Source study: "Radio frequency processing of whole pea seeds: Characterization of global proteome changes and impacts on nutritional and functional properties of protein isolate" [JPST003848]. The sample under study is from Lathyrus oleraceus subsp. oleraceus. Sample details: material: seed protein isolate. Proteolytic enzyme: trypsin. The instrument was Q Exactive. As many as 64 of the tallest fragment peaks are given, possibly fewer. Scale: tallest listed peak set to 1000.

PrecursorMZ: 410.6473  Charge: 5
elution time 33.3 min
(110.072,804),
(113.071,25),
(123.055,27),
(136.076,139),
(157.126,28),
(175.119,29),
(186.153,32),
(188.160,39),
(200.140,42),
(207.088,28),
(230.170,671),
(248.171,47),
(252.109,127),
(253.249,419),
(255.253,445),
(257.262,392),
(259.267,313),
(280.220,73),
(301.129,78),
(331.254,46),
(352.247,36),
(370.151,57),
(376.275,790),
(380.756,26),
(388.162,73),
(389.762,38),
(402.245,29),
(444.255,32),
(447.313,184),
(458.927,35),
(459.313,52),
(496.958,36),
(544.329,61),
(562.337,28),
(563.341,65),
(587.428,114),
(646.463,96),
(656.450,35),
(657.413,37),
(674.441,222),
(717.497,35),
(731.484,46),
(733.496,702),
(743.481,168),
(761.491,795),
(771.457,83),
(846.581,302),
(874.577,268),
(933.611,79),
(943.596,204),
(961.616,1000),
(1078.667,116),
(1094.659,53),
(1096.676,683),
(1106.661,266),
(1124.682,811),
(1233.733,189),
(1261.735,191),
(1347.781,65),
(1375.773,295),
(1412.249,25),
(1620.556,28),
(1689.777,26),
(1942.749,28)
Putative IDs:
1. (tmt)-K(tmt)SSISYHNINAK(tmt) [99%]
PTMs: a TMT 6/10/11-plex tag on the N-terminus, a TMT 6/10/11-plex tag on K1 and a TMT 6/10/11-plex tag on K12; Molecular formula: C83[13C]12H156N21[15N]3O25; Mass error: +0.7 ppm; Explained intensity: 78%; Protein match: p54 protein (p54, O49927); Location: 376-387; Protein's organism: Pisum sativum; Precursor neutral mass: 2048.200 Da; Residues the ladder does not order: none
Ion assignments: y1 376.28, y2 447.31, y4 674.44, b1 587.43, b3 761.49, b4 874.58, b5 961.62, b6 1124.68, b7 1261.74, b8 1375.77, b9(3+) 496.96, y3-NH3 544.33, y4-NH3 657.41, y5-NH3 771.46, b2-H2O 656.45, b3-H2O 743.48, b5-H2O 943.60, b6-H2O 1106.66, a2 646.46, a3 733.50, a4 846.58, a5 933.61, a6 1096.68, a7 1233.73, a8 1347.78, internal HN 252.11, internal YH 301.13, internal SYH-H2O 370.15, internal SYH 388.16, H immonium 110.07, Y immonium 136.08, intact tag 230.17